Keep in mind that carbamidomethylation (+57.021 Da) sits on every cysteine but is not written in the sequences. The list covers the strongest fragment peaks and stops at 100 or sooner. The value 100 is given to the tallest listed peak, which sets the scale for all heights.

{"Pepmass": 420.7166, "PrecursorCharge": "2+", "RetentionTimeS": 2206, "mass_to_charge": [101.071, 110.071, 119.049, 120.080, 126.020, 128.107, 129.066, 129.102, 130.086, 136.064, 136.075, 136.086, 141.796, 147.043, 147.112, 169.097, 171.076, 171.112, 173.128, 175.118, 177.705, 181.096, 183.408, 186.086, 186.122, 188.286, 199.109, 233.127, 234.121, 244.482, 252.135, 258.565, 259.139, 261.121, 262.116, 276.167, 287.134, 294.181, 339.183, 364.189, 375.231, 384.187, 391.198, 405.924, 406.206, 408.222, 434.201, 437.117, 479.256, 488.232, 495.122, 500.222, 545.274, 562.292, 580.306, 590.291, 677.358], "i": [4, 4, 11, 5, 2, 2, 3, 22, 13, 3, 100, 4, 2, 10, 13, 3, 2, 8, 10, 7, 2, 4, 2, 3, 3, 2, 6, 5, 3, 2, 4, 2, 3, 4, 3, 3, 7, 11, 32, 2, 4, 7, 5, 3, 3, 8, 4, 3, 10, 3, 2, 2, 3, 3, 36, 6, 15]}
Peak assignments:
147.112  y1
294.181  y2
408.222  y3
479.256  y4
580.306  y5
677.358  y6
339.183  y6^2
261.121  b2
129.102  y1-18
130.086  y1-17
276.167  y2-18
391.198  y3-17
562.292  y5-18
233.127  a2
171.112  int(PT-28)
181.096  int(PT-18)
186.086  int(AN)
199.109  int(PT)
234.121  int(NF-28)
262.116  int(NF)
287.134  int(TAN)
384.187  int(PTAN)
434.201  int(TANF)
120.080  immonium F
136.075  immonium Y
Match: YPTANFK 0.99
Monoisotopic mass: 839.4178 Da
Precursor mass error: +1.1 ppm
Matched intensity: 74%

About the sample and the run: Cleavage enzyme: trypsin. Spectra were recorded on Q Exactive using HCD fragmentation.